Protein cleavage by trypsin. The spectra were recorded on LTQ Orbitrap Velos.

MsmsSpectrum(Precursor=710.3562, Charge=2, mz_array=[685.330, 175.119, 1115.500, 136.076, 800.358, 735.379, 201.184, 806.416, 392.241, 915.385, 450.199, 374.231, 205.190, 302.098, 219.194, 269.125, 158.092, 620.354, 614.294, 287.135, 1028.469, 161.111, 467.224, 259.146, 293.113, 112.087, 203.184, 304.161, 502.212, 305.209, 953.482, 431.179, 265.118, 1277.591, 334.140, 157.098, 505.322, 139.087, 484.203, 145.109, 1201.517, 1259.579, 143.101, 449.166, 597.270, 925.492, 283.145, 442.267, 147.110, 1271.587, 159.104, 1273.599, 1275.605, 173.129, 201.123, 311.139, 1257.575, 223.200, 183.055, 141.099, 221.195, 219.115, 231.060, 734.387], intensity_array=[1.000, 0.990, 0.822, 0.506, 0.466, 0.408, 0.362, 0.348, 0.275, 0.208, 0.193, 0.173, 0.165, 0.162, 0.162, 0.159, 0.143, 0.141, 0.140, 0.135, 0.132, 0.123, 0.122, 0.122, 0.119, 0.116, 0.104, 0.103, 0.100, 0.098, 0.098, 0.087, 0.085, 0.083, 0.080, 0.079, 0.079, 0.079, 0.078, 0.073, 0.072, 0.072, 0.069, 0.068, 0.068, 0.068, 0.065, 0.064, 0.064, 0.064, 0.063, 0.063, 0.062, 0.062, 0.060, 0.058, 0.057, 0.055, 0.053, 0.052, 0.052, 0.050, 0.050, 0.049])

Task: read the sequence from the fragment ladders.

Precursor (2+) at m/z 710.3562: neutral mass 1418.698 Da.

y series (read from the C-terminus; start 19.018, water plus a proton):
y1 175.119: +156.101 = R
y2 304.161: +129.042 = E
y3 467.224: +163.063 = Y
y4 614.294: +147.070 = F
y5 685.330: +71.036 = A
y6 800.358: +115.028 = D
y7 915.385: +115.027 = D
y8 1028.469: +113.084 = L/I
Gap from the last y ion to MH+: 391.24 = S with the terminal +304.21

b series from the N-terminal end, starting value H+ (1.007):
b1 392.241: +391.234 = S with the terminal +304.21
b2 505.322: +113.081 = L/I
b3 620.354: +115.032 = D
b4 735.379: +115.025 = D
b5 806.416: +71.037 = A
b6 953.482: +147.066 = F
The last b ion falls 448.21 short of MH+ minus water, which corresponds to unidentified residues

The spectrum matches (itraq8)-SIDDAFYER, whose calculated mass is 1418.698 Da. Caveat: nothing in these steps tells L from I.

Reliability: 99%
Identified fragments: immonium R-NH3 (112.087); immonium Y (136.076); y1-NH3+ (158.092); y1+ (175.119); int(DD) (231.060); int(YE-CO) (265.118); int(FY-CO) (283.145); y2-NH3+ (287.135); int(YE) (293.113); int(DDA) (302.098); y2+ (304.161); int(FY) (311.139); int(DAF) (334.140); b1+ (392.241); int(DDAF) (449.166); y3-NH3+ (450.199); y3+ (467.224); b2+ (505.322); y4-NH3+ (597.270); y4+ (614.294); b3+ (620.354); y5+ (685.330); b4+ (735.379); y6+ (800.358); b5+ (806.416); y7+ (915.385); a6+ (925.492); b6+ (953.482); y8+ (1028.469)